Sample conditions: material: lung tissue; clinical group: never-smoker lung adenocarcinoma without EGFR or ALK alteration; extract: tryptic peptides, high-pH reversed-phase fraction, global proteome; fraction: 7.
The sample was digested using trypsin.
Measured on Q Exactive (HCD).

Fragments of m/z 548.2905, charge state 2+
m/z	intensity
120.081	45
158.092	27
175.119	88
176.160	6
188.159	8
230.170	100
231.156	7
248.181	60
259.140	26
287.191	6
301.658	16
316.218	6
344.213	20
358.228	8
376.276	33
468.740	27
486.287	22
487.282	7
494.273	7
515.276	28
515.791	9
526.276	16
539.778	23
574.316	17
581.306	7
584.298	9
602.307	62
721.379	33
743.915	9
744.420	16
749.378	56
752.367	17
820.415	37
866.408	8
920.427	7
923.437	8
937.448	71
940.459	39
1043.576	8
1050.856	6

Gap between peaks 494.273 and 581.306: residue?
It works out to 87.033, which fits serine (S) (residue mass 87.032).

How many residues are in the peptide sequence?
Length: 8 residues.

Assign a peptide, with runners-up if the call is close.
* [+229.1629]-NGNSFATR, probability 99%

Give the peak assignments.
Imm-F 120.081
y1-NH3 158.092
y1 175.119
intact tag 230.170
y2-NH3 259.140
a1 316.218
b1 344.213
a3 487.282
y4 494.273
b3 515.276
precursor-NH3++ 539.778
a4 574.316
y5 581.306
b4-H2O 584.298
b4 602.307
a5 721.379
b5 749.378
y7 752.367
b6 820.415

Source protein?
Small ribosomal subunit protein eS4, X isoform (RPS4X, P62701), residues 214 to 221 (not unique: other genes encoding it, 2).

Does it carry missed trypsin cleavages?
Count: 0.

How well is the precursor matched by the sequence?
Calc. m/z 548.2909, error -0.7 ppm.